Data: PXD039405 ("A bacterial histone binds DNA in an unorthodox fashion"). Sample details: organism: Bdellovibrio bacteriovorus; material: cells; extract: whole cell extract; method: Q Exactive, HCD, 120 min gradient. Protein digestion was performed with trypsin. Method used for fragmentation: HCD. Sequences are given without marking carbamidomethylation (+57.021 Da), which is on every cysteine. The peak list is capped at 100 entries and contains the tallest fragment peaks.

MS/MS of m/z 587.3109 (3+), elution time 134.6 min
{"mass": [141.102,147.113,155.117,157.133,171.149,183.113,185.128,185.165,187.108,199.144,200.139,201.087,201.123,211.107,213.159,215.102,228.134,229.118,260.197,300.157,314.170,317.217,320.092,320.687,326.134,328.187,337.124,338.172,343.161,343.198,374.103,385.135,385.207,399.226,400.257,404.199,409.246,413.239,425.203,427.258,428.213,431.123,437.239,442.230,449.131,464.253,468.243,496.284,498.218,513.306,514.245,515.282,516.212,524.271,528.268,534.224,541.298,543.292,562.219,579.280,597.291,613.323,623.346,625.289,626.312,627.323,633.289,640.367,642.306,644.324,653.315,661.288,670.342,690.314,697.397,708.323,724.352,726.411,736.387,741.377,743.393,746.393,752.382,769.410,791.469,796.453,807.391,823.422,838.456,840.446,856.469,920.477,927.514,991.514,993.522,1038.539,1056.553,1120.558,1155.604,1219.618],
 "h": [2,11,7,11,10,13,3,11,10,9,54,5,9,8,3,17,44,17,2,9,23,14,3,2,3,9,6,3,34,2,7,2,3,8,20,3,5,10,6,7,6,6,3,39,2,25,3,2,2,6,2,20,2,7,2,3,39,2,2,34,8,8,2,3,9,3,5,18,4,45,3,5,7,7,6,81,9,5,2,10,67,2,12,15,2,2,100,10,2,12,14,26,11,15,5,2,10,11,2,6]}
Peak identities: 147.11 = y1 | 260.20 = y2 | 317.22 = y3 | 464.25 = y4 | 579.28 = y5 | 708.32 = y6 | 807.39 = y7 | 404.20 = y7++ | 920.48 = y8 | 991.51 = y9 | 1120.56 = y10 | 1219.62 = y11 | 228.13 = b2 | 343.16 = b3 | 442.23 = b4 | 541.30 = b5 | 640.37 = b6 | 769.41 = b7 | 840.45 = b8 | 400.26 = y4-CH4SO | 515.28 = y5-CH4SO | 644.32 = y6-CH4SO | 690.31 = y6-H2O | 743.39 = y7-CH4SO | 927.51 = y9-CH4SO | 1056.55 = y10-CH4SO | 211.11 = b2-NH3 | 326.13 = b3-NH3 | 425.20 = b4-NH3 | 524.27 = b5-NH3 | 623.35 = b6-NH3 | 752.38 = b7-NH3 | 823.42 = b8-NH3 | 200.14 = a2 | 513.31 = a5 | 157.13 = AI-CO internal | 171.15 = VV-CO internal | 185.13 = AI internal | 185.17 = IV-CO internal | 187.11 = DV-CO internal | 199.14 = VV internal | 201.09 = EA internal | 201.12 = LD-CO internal | 213.16 = IV internal | 215.10 = DV internal | 229.12 = LD internal | 300.16 = VEA internal | 314.17 = DVV internal | 320.09 = DM(ox)G internal | 328.19 = LDV internal | 399.23 = VVEA internal | 413.24 = DVVV internal | 427.26 = LDVV internal | 449.13 = EDM(ox)G internal
Best candidate: NLDVVVEAIVEDM(ox)GIK
Posterior probability: 0.99
Chemical formula: C76H130N18O27S; Monoisotopic mass: 1758.9074 Da; Precursor mass error: +2.0 ppm; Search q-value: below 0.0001